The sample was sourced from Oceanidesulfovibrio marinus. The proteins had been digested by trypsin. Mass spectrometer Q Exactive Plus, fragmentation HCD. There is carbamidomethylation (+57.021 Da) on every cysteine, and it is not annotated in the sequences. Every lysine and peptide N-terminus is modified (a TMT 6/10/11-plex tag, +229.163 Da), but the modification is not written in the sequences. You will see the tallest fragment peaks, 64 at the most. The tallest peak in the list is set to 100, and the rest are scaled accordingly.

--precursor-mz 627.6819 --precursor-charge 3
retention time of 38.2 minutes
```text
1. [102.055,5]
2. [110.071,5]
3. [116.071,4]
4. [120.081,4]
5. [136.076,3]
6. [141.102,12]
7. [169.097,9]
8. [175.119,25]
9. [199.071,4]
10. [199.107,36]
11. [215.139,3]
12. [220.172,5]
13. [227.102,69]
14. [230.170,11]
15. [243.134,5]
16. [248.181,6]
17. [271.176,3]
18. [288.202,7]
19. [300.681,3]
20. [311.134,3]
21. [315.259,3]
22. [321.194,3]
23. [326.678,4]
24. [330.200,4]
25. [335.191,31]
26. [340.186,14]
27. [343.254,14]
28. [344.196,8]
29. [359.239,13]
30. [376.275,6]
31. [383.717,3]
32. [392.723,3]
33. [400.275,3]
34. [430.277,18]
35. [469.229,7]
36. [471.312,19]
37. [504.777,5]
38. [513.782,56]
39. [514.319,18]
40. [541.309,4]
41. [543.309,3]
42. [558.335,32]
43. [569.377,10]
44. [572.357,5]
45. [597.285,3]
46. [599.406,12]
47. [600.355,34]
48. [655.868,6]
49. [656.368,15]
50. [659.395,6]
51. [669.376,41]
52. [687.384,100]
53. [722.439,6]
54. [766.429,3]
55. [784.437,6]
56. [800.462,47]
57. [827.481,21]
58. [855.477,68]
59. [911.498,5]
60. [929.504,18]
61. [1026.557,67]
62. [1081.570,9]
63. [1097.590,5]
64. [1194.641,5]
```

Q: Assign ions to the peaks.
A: y1 = 175.119, y2 = 288.202, y3 = 359.239, y4 = 430.277, y5 = 558.335, y6++ = 344.196, y7 = 800.462, y8 = 929.504, y9 = 1026.557, y9++ = 513.782, y10 = 1097.590, b1 = 343.254, b2 = 471.312, b3 = 600.355, b4 = 687.384, b5 = 784.437, b6 = 855.477, b8 = 1081.570, y2-NH3 = 271.176, y5-NH3 = 541.309, y8-H2O = 911.498, y9-H2O++ = 504.777, b4-H2O = 669.376, b5-H2O = 766.429, a1 = 315.259, a3 = 572.357, a4 = 659.395, a6 = 827.481, PA-CO internal = 141.102, PA internal = 169.097, PE-CO internal = 199.107, EL-CO internal = 215.139, PE internal = 227.102, EL internal = 243.134, PEL internal = 340.186, PELE internal = 469.229, PELEQ internal = 597.285, immonium E = 102.055, whole tag = 230.170

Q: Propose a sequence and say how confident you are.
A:
- LQESPAPELEQAALR (99%)

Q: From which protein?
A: Probable cytosol aminopeptidase (pepA, A0ABX6NJZ2), residues 191 to 205.

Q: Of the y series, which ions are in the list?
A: y1, y2, y3, y4, y5, y6, y7, y8, y9 and y10.

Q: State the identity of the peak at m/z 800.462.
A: It is y7 at m/z 800.462: the last 7 residues (LEQAALR), charge 1+.